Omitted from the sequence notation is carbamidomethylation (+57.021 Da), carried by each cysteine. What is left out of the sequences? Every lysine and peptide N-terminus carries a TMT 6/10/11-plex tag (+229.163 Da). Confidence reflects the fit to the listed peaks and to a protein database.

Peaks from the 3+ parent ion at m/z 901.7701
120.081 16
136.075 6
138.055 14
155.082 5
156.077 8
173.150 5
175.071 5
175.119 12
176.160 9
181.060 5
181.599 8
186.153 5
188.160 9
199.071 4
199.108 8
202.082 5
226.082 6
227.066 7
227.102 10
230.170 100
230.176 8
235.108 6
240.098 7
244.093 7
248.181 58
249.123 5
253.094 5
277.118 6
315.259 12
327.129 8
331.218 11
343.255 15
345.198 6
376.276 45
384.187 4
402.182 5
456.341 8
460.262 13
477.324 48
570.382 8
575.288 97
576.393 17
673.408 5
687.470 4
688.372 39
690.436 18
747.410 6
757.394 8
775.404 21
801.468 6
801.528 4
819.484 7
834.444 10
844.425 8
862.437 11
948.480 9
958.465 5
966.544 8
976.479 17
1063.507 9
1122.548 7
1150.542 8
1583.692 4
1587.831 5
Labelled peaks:
* 376.276 = y1 +K
* 477.324 = y2 +T
* 576.393 = y3 +V
* 690.436 = y4 +N
* 819.484 = y5 +E
* 966.544 = y6 +F
* 331.218 = b1 +T
* 460.262 = b2 +E
* 575.288 = b3 +D
* 688.372 = b4 +I
* 775.404 = b5 +S
* 862.437 = b6 +S
* 976.479 = b7 +N
* 1063.507 = b8 +S
* 1150.542 = b9 +S
* 673.408 = y4-NH3
* 801.468 = y5-H2O
* 757.394 = b5-H2O
* 844.425 = b6-H2O
* 958.465 = b7-H2O
* 747.410 = a5
* 834.444 = a6
* 948.480 = a7
* 1122.548 = a9
* 175.071 = int SS
* 202.082 = int SN
* 244.093 = int QD
* 249.123 = int FE-CO
* 277.118 = int FE
* 120.081 = immonium F
* 230.170 = intact tag
Peptide: TEDISSNSSQQDTDFENVTK, near certain
Mass error: -1.5 ppm | Intensity explained: 67%

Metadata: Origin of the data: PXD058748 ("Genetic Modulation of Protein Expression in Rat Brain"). Sample organism: Rattus norvegicus. Experimental condition: material: whole brain. The digestion used trypsin. Peptides were fragmented with HCD and the spectra were recorded on Orbitrap Fusion.